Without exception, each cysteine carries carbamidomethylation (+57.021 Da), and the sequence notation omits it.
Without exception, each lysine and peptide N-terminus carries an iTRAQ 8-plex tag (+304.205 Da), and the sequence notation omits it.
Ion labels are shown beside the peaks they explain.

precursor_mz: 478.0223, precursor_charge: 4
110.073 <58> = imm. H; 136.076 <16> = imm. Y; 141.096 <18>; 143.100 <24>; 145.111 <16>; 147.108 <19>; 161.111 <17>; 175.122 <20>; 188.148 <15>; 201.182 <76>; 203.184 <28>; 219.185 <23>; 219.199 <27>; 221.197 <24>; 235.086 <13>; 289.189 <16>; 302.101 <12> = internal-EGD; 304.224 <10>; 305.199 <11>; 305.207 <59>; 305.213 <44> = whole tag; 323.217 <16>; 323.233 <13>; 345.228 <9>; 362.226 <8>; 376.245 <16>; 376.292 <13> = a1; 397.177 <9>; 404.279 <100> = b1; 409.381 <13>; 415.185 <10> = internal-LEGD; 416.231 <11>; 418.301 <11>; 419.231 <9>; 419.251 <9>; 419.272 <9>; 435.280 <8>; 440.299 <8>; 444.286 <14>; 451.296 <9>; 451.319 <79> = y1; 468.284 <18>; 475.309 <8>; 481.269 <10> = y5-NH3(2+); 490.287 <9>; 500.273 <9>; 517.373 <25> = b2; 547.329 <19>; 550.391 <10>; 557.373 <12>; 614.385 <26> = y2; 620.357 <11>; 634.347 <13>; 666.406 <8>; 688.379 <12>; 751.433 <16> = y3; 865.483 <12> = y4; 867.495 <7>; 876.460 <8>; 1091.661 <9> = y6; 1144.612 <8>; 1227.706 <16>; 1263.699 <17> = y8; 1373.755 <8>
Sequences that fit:
1. VLEGDLLNHYK, 99%
Chemical formula: C73[13C]14H141N21[15N]2O24 | Calculated monoisotopic mass: 1908.0930 Da | Matched intensity: 37% | Bond coverage: 8 of 10 | Residues whose order the peaks leave open: G4-D5

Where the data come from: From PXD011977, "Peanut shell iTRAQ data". The specimen is from Arachis hypogaea. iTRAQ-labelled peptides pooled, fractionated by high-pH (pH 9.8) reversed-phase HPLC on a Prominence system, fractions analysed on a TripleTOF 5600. Recorded for this sample: run type: fraction series; material: shell; extract: high-pH reversed-phase peptide fraction; itraq channels: mixed treatment conditions. Protease for the digest: trypsin. Tandem mass spectra were obtained on TripleTOF 5600.